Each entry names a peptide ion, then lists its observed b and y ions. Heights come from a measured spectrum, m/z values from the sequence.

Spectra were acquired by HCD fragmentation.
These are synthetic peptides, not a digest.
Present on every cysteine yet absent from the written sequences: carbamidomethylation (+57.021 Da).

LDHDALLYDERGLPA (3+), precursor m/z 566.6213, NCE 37
(920.447,197) = y8;(778.409,161) = b7;(757.384,375) = y7;(699.836,126) = b12^2
(665.325,408) = b6;(642.357,235) = y6;(552.241,395) = b5;(481.204,208) = b4
(229.118,280) = b2;(187.108,1000) = y2

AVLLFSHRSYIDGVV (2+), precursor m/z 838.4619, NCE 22
(1279.643,74) = y11;(1132.575,117) = y10;(1045.542,50) = y9;(924.541,33) = b8
(779.922,1000) = b14^2;(753.409,80) = y13^2;(730.388,245) = b13^2;(701.878,575) = b12^2
(696.867,41) = y12^2;(644.364,135) = b11^2;(587.822,49) = b10^2;(397.281,55) = b4
(284.197,73) = b3

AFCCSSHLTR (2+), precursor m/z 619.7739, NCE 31
(1020.435,881) = y8;(860.404,756) = y7;(700.374,577) = y6;(613.342,242) = y5
(584.255,336) = y9^2;(526.310,112) = y4;(510.721,1000) = y8^2;(430.706,100) = y7^2
(389.251,157) = y3;(379.143,150) = b3;(276.167,248) = y2;(219.113,291) = b2
(175.119,179) = y1

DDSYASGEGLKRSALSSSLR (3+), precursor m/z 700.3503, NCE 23
(934.995,164) = y18^2;(891.479,236) = y17^2;(809.947,1000) = y16^2;(774.429,737) = y15^2
(730.913,363) = y14^2;(719.334,45) = b14^2;(702.402,47) = y13^2;(640.299,35) = b12^2
(637.881,96) = y12^2;(552.828,33) = y10^2;(552.194,94) = b5;(549.299,38) = y5
(488.780,49) = y9^2;(481.157,70) = b4;(318.093,149) = b3;(231.061,118) = b2

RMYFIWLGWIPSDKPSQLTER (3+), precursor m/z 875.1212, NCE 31
(1366.713,134) = b10;(1257.643,1000) = y11;(1253.629,305) = b9;(1160.601,124) = b19^2
(1160.591,124) = y10;(1073.559,78) = y9;(1067.550,657) = b8;(1010.528,122) = b7
(958.532,342) = y8;(897.463,230) = b14^2;(897.444,230) = b6;(830.437,691) = y7
(733.384,84) = y6;(711.365,201) = b5;(685.867,40) = y12^2;(629.325,412) = y11^2
(598.281,59) = b4;(580.799,41) = y10^2;(518.293,47) = y4;(479.769,81) = y8^2
(415.722,42) = y7^2;(175.119,242) = y1

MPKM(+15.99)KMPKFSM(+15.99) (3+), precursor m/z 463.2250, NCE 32
(1031.472,55) = y8;(884.437,91) = y7;(756.342,94) = y6;(632.326,266) = b5
(628.814,421) = y10^2;(625.301,1000) = y5;(611.811,27) = b10^2;(580.287,106) = y9^2
(528.249,73) = y4;(400.154,166) = y3;(382.187,74) = b6^2;(357.195,59) = b3
(316.667,177) = b5^2;(313.154,137) = y5^2;(253.085,161) = y2;(229.101,36) = b2
(166.053,355) = y1

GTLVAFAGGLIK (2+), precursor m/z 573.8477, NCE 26
(1000.583,8) = b11;(988.619,55) = y10;(887.499,10) = b10;(875.535,341) = y9
(776.466,1000) = y8;(774.414,5) = b9;(717.393,6) = b8;(705.429,539) = y7
(660.372,22) = b7;(589.334,31) = b6;(558.361,248) = y6;(494.813,96) = y10^2
(487.324,221) = y5;(442.266,162) = b5;(438.271,51) = y9^2;(430.302,46) = y4
(388.737,17) = y8^2;(373.281,16) = y3;(371.229,347) = b4;(353.218,46) = y7^2
(272.160,395) = b3;(260.197,57) = y2;(159.076,71) = b2;(147.113,96) = y1

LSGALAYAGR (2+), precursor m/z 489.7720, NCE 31
(865.453,700) = y9;(778.421,928) = y8;(721.399,151) = y7;(650.362,705) = y6
(537.278,1000) = y5;(513.303,34) = b6;(466.241,545) = y4;(442.266,30) = b5
(329.182,299) = b4;(325.685,32) = y6^2;(303.178,154) = y3;(258.145,236) = b3
(232.140,54) = y2;(201.123,375) = b2;(175.119,183) = y1

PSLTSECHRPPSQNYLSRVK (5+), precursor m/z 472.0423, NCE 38
(1288.701,39) = y11;(1191.648,17) = y10;(935.971,45) = y15^2;(879.505,100) = y7
(871.449,95) = y14^2;(796.368,39) = b14^2;(791.434,131) = y13^2;(765.462,130) = y6
(739.346,104) = b13^2;(722.905,116) = y12^2;(704.341,54) = b18^3;(687.009,36) = y17^3
(675.317,65) = b12^2;(653.327,70) = y16^3;(644.854,112) = y11^2;(624.316,29) = y15^3
(602.398,519) = y5;(596.328,26) = y10^2;(581.302,58) = y14^3;(534.748,33) = b9^2
(531.248,51) = b14^3;(527.958,49) = y13^3;(493.233,40) = b13^3;(489.314,1000) = y4
(486.256,24) = b5;(450.547,22) = b12^3;(440.256,30) = y7^2;(402.282,53) = y3
(399.224,69) = b4;(389.185,20) = b10^3;(383.235,24) = y6^2;(356.835,12) = b9^3
(301.703,36) = y5^2;(298.176,117) = b3;(246.181,59) = y2;(185.092,275) = b2
(147.113,153) = y1

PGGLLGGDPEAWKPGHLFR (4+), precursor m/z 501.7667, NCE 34
(854.500,121) = y7;(785.394,57) = b16^2;(783.894,68) = y14^2;(726.405,1000) = y6
(669.359,412) = y11^2;(667.341,399) = b8;(629.352,75) = y5;(620.833,352) = y10^2
(572.330,84) = y4;(556.312,417) = y9^2;(552.314,53) = b7;(520.793,86) = y8^2
(495.293,80) = b6;(446.575,937) = y11^3;(438.271,205) = b5;(435.271,97) = y3
(427.753,195) = y7^2;(363.706,156) = y6^2;(325.187,474) = b4;(322.187,101) = y2
(315.180,63) = y5^2;(212.103,292) = b3;(175.119,229) = y1;(155.081,141) = b2

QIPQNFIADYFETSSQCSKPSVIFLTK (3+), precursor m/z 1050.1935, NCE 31
(1811.921,127) = y16;(1682.878,122) = y15;(1581.830,137) = y14;(1454.215,458) = y25^2
(1407.766,139) = y12;(1341.660,298) = y23^2;(1284.638,260) = y22^2;(1279.708,271) = y11
(1211.104,510) = y21^2;(1154.562,757) = y20^2;(1119.043,310) = y19^2;(1061.530,266) = y18^2
(979.998,176) = y17^2;(904.550,1000) = y8;(841.943,257) = y15^2;(791.419,205) = y14^2
(621.397,238) = y5;(508.313,433) = y4;(361.245,393) = y3;(339.203,150) = b3
(248.160,561) = y2;(242.150,427) = b2;(147.113,304) = y1

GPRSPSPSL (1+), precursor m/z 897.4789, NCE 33
(766.384,354) = b8;(743.405,332) = y7;(587.304,380) = y6;(582.299,141) = b6
(500.271,839) = y5;(403.219,175) = y4;(398.215,813) = b4;(316.187,939) = y3
(311.183,1000) = b3;(155.081,86) = b2

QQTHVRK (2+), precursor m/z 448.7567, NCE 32
(768.448,123) = y6;(750.401,106) = b6;(640.389,620) = y5;(539.341,310) = y4
(402.282,298) = y3;(375.704,713) = b6^2;(303.214,259) = y2;(270.174,271) = y4^2
(257.124,74) = b2;(147.113,1000) = y1

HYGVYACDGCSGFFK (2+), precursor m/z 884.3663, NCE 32
(1630.667,197) = y14;(1474.551,67) = b13;(1467.603,405) = y13;(1327.483,134) = b12
(1311.513,424) = y11;(1148.450,294) = y10;(1077.413,198) = y9;(966.377,47) = b8
(917.382,51) = y8;(851.350,56) = b7;(802.355,337) = y7;(745.334,33) = y6
(691.320,171) = b6;(620.283,110) = b5;(585.303,160) = y5;(498.271,121) = y4
(457.219,290) = b4;(441.250,57) = y3;(358.151,151) = b3;(301.130,1000) = b2
(294.181,244) = y2;(147.113,154) = y1